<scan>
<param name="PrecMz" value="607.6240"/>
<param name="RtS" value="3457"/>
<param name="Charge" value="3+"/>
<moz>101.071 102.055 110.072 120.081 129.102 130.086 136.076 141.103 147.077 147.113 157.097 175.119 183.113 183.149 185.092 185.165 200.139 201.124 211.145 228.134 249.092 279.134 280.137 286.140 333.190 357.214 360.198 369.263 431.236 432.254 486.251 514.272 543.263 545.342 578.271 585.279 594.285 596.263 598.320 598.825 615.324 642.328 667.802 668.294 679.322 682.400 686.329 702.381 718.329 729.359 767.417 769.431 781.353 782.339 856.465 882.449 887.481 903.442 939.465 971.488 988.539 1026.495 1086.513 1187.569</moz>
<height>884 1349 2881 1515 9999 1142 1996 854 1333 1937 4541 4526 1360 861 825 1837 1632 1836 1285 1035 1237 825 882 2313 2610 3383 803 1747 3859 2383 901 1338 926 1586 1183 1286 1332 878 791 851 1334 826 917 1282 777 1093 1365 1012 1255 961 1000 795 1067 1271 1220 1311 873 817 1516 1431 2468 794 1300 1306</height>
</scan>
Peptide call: ATNVTFWTSDLHDGTR
Est. probability: 0.90
Formula: C79H117N23O27
Error: +0.7 ppm
Bonds covered: 6 of 15
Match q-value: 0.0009
Neutral mass: 1819.850 Da
Order not shown by the fragments: A1-V4, W7-L11, H12-D13, G14-T15
Fragment assignments: y(1) (175.119), Imm-H (110.072), y(3) (333.190), Imm-F (120.081), y(10) 2+ (594.285), y(5) (585.279), y(12) 2+ (718.329), y(11) 2+ (667.802), b(8)-H2O (903.442)

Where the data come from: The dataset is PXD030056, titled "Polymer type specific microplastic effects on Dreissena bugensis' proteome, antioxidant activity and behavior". Derived from Dreissena rostriformis bugensis. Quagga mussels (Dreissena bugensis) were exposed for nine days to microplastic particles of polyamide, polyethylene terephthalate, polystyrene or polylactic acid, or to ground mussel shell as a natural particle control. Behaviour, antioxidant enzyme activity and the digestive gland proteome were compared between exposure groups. Sample conditions: material: digestive gland. Cleavage enzyme: trypsin. Tandem mass spectra were obtained on Q Exactive HF-X.